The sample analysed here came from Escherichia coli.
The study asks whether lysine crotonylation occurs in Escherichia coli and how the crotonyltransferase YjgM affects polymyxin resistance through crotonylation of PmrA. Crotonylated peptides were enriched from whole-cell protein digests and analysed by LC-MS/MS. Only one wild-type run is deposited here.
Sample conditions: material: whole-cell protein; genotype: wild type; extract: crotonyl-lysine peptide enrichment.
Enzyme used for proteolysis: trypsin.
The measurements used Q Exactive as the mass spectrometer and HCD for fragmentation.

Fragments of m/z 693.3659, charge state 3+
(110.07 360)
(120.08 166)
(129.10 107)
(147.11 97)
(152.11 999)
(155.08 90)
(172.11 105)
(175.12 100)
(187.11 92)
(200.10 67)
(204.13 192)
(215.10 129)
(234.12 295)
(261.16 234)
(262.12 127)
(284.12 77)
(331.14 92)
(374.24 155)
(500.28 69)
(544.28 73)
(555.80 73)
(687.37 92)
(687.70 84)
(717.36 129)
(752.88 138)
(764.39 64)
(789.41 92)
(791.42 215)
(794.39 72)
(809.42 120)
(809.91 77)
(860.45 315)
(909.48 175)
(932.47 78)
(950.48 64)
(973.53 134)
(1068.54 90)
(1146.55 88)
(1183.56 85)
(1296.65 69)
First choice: QATK[Crotonyl]GEVVSHIASDNVLGGK (confidence 0.99)
PTMs: crotonylation on K4 | Molecular formula: C89H148N26O31 | Intensity explained: 49% | Bond coverage: 10 of 19 | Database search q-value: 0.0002 | Source protein: Ribose import binding protein RbsB (rbsB, P02925) | Precursor neutral mass: 2077.076 Da
Peak annotations: 110.07: Imm-H, 860.45: y(9), 261.16: y(3), 791.42: y(16)^2, 204.13: y(2), 909.48: b(17)^2, 374.24: y(4), 973.53: y(10), 129.10: y(1)-18, 172.11: a(2), 147.11: y(1), 789.41: y(8), 187.11: y(2)-17, 687.37: precursor-18^3, 687.70: precursor-17^3, 284.12: b(3)-17, 555.80: y(11)^2, 544.28: b(10)-18^2, 794.39: b(15)-18^2, 200.10: b(2), 764.39: b(7)-18